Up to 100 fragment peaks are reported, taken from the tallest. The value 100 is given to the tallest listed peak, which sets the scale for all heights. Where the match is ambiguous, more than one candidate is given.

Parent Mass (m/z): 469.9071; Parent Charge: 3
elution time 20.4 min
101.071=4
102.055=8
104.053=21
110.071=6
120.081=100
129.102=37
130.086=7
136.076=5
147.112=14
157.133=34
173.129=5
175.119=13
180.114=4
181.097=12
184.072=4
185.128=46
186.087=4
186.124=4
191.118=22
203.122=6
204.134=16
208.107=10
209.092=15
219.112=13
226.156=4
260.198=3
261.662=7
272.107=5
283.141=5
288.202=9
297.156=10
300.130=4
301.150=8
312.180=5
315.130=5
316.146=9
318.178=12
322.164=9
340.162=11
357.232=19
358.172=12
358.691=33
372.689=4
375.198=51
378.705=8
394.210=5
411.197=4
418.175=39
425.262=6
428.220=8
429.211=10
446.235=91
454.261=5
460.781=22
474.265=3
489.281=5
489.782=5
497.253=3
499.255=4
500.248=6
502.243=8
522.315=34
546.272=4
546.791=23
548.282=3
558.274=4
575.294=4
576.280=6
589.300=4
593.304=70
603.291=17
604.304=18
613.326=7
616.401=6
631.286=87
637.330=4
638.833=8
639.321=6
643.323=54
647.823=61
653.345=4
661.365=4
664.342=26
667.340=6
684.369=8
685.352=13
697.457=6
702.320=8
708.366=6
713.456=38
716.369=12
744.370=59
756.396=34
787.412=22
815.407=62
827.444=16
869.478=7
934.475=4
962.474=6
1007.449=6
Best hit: MVRDELAFAGNGK
Conf.: confident
Competing matches: none close
Elemental formula: C60H98N18O19S | Theoretical neutral mass: 1406.6976 Da | Intensity explained: 57% | Source protein: Alpha-N-acetylglucosaminidase (Amuc_1220, B2URG0) | Position in protein: 694-706 | Precursor neutral mass: 1406.699 Da | Residues whose order the peaks leave open: R3-D4
Fragment matches: 102.055 Imm-E; 104.053 Imm-M; 120.081 Imm-F; 129.102 y1-18; 130.086 y1-17; 147.112 y1; 157.133 int. LA-28; 185.128 int. LA; 186.124 y2-18; 191.118 int. AF-28; 203.122 a2; 204.134 y2; 219.112 int. AF; 297.156 y6^2+; 300.130 int. AGNG; 301.150 y3-17; 316.146 b5^2+; 318.178 y3; 358.172 y4-17; 372.689 b6^2+; 375.198 y4; 429.211 y5-17; 446.235 y5; 500.248 int. VRDE; 502.243 b4; 576.280 y6-17; 589.300 y11^2+; 593.304 y6; 603.291 a5; 631.286 b5; 638.833 y12^2+; 664.342 y7; 744.370 b6; 787.412 a7; 815.407 b7; 934.475 a8; 962.474 b8

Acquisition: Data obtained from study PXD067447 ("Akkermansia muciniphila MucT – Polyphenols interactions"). Sample from Akkermansia muciniphila ATCC BAA-835. Experimental condition: strain: MucT (ATCC BAA-835); material: cells; medium: basal medium; treatment: vehicle control; time: 12 h. The peptides result from digestion with trypsin. Acquisition: HCD on Orbitrap Exploris 480.